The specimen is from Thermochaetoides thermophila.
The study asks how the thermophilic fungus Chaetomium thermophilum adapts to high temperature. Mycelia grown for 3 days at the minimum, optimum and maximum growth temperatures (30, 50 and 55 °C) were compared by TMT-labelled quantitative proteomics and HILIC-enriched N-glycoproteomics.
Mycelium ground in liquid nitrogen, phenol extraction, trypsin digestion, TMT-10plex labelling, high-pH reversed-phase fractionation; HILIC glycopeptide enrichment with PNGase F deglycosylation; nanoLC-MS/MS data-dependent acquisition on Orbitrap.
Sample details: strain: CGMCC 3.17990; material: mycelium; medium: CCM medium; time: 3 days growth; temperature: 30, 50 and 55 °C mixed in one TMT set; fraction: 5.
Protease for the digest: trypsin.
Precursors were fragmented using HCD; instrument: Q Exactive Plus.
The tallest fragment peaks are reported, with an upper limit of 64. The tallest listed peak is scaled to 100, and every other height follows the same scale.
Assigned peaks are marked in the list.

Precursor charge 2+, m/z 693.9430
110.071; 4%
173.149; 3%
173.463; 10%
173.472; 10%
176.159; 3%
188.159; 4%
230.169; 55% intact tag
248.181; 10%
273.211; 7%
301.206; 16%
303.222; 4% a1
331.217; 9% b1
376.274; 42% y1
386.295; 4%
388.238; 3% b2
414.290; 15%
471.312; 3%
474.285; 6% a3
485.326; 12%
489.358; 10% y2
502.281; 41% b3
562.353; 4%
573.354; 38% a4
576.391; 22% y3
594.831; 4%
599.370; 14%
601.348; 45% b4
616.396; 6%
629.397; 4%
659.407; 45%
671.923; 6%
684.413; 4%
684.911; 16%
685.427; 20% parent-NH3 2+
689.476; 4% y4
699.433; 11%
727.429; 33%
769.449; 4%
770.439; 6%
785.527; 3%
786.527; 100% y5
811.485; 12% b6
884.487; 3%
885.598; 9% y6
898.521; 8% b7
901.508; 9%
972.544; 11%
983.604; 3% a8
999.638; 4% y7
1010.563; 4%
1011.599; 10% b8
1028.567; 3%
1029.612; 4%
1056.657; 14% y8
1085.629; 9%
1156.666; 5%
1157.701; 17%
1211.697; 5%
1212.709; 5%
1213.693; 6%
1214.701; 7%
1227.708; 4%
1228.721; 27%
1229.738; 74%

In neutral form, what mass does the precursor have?
1385.871 Da [(m/z − 1.00728) × 2].

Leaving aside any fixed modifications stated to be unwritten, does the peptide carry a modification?
Yes (a TMT 6/10/11-plex tag on the N-terminus and a TMT 6/10/11-plex tag on K9).

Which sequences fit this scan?
(tmt)-TGNVPISLK(tmt)
Assignment confidence: strong
Probably mixed in: (tmt)-ALANQPWK(tmt)/2 at m/z 693.42, with b2 414.290 | b3 485.326 | y2 562.353 | b4 599.370 | y3 659.407 | b5 727.429 | y5 901.508 | y6 972.544 | b7 1010.563 | y7 1085.629